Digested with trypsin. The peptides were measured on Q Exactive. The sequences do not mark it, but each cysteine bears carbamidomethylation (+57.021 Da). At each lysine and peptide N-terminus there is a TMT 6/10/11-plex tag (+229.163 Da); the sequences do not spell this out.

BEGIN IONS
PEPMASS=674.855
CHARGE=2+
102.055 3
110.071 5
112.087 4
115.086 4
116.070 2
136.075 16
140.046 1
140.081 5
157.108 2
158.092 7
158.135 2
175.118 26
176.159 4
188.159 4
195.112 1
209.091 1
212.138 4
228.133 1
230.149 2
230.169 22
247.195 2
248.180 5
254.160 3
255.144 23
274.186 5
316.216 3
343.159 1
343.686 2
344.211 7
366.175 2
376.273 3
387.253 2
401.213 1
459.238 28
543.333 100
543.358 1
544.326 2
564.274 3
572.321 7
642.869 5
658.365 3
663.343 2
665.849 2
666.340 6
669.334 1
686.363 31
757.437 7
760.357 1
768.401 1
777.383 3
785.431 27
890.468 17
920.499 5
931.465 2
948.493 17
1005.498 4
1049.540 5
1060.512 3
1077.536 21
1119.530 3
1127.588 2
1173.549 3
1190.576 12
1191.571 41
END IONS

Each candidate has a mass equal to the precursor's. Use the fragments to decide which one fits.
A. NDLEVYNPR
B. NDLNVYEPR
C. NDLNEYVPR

B; NDLNVYEPR.

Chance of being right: 99%
Peak labels:
- 102.06: imm. E
- 112.09: imm. R-NH3
- 136.08: imm. Y
- 157.11: y1-H2O
- 158.09: y1-NH3
- 175.12: y1
- 228.13: int. LN
- 230.17: whole tag
- 254.16: y2-H2O
- 255.14: y2-NH3
- 316.22: a1
- 343.16: int. DLN
- 344.21: b1
- 401.21: y3
- 459.24: b2
- 544.33: a3
- 564.27: y4
- 572.32: b3
- 658.37: a4
- 663.34: y5
- 665.85: p-H2O 2+
- 666.34: p-NH3 2+
- 669.33: b4-NH3
- 686.36: b4
- 757.44: a5
- 760.36: y6-NH3
- 768.40: b5-NH3
- 777.38: y6
- 785.43: b5
- 890.47: y7
- 920.50: a6
- 931.47: b6-NH3
- 948.49: b6
- 1005.50: y8
- 1049.54: a7
- 1060.51: b7-NH3
- 1077.54: b7